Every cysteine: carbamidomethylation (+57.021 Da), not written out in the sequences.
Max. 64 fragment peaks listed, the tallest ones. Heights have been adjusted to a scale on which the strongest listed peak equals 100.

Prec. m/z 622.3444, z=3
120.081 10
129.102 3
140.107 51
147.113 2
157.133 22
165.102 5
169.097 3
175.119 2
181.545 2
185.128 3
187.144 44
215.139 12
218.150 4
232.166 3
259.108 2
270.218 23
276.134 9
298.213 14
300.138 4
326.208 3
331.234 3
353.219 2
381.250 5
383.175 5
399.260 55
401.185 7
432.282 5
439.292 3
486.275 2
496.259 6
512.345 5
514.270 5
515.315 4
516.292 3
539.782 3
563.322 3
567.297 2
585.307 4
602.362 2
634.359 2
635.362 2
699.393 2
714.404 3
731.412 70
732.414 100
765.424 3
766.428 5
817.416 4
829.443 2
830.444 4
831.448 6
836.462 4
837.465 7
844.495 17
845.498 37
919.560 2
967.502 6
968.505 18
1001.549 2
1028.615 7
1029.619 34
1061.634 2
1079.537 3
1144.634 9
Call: not identified
Neutral mass: 1864.011 Da

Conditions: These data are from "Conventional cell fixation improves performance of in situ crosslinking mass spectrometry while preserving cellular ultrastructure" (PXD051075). Species in the dataset: Escherichia coli and Homo sapiens. The sample: strain: A549; material: cells; treatment: 4% formaldehyde fixation; dose: 1 mM labeling reagent; time: 30 min labeling; medium: Ham's F-12K with 10% FBS. Digest: trypsin. Precursors were fragmented using HCD; instrument: Orbitrap Eclipse.